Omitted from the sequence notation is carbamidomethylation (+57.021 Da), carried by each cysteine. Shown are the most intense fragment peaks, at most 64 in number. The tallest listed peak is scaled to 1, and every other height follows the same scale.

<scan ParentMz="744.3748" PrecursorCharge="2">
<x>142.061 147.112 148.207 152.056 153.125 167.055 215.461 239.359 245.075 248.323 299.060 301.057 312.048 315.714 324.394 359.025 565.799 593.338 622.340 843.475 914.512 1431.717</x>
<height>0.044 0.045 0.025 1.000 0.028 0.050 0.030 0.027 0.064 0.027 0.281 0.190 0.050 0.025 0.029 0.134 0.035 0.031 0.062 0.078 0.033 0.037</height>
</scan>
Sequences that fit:
1) EDLSEAHIIM[Oxidation]SVK: 99%
Monoisotopic mass: 1486.7337 Da; Mass error: +0.9 ppm; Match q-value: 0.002; Protein: Saccharopine dehydrogenase (aass-1, U4PFH6); Position in protein: 87-99; Species: Caenorhabditis elegans; Neutral mass: 1486.735 Da
Annotation:
  843.475 y7
  245.075 b2
  622.340 y11++
  147.112 y1
  565.799 y10++
  914.512 y8
  593.338 y5

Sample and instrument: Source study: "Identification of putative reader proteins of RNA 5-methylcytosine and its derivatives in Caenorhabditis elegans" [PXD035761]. The biological material was derived from Caenorhabditis elegans. Recorded for this sample: material: whole worm lysate, RNA bait pulldown; time: gravid adult; medium: NGM plates with E. coli HB101. The proteins had been digested by trypsin. The spectra were recorded on Q Exactive. These are deconvoluted peaks, so an ion of higher charge, the precursor included, can appear at its 1+ m/z.